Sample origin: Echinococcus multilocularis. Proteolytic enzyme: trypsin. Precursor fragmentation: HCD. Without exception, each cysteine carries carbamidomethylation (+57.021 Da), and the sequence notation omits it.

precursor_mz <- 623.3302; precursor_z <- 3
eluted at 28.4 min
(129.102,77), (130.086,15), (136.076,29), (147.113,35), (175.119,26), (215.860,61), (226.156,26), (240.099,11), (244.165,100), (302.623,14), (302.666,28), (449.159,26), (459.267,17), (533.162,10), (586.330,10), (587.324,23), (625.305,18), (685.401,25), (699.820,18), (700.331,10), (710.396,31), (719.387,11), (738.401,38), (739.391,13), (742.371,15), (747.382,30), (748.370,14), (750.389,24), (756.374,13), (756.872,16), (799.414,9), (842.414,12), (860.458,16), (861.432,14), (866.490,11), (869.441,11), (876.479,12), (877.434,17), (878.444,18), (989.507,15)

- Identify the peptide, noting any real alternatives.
  FRGYTIKDCQELLPK
Probability: 0.99

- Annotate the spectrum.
  147.11 (y1); 244.17 (y2); 625.31 (b5); 738.40 (b6); 866.49 (b7); 699.82 (b11(2+)); 756.37 (b12(2+)); 861.43 (b14(2+)); 129.10 (y1-H2O); 130.09 (y1-NH3); 226.16 (y2-H2O); 710.40 (y6-NH3); 869.44 (y7-H2O); 533.16 (int(DCQE)); 136.08 (immonium Y); 756.87 (b12(2+) isotope)

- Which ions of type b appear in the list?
  b5, b6, b7, b11, b12 and b14.